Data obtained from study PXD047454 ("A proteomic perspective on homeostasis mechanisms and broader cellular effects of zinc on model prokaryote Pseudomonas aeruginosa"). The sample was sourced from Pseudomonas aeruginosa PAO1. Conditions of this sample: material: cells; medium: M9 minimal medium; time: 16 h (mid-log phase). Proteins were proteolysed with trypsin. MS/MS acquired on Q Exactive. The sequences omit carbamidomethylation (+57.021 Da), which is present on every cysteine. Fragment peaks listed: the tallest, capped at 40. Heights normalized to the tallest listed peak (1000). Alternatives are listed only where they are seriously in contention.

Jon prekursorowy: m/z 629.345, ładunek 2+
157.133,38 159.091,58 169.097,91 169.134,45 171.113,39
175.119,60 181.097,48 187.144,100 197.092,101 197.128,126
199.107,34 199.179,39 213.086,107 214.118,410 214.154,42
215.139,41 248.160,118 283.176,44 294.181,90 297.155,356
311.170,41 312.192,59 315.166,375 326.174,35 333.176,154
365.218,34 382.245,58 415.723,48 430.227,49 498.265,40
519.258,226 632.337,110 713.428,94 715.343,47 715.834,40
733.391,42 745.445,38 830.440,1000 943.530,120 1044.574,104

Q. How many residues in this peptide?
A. It contains 11 residues.

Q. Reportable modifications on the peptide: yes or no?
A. Negative.

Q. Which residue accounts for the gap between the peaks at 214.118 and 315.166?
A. That is a gap of 101.048, so it matches threonine (T) (residue mass 101.048).

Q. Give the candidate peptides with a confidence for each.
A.
  VNTLPTLWGEK | 99%

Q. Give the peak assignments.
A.
830.440 → y7
214.118 → b2
315.166 → b3
297.155 → b3-H2O
519.258 → y4
333.176 → y3
197.128 → internal TL-H2O
943.530 → y8
632.337 → y5
1044.574 → y9
197.092 → b2-NH3
187.144 → internal TL-CO
294.181 → internal TLP-H2O
312.192 → internal TLP
159.091 → imm W
415.723 → y7++
181.097 → internal PT-H2O
733.391 → y6
215.139 → internal TL
171.113 → internal PT-CO
199.107 → internal PT

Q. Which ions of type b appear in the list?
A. b2 and b3.

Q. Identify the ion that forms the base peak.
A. At m/z 830.440 the ion is y7, which denotes the last 7 residues (PTLWGEK), charge 1+.

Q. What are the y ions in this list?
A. y3, y4, y5, y6, y7, y8 and y9.

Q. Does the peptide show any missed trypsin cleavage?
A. It has none.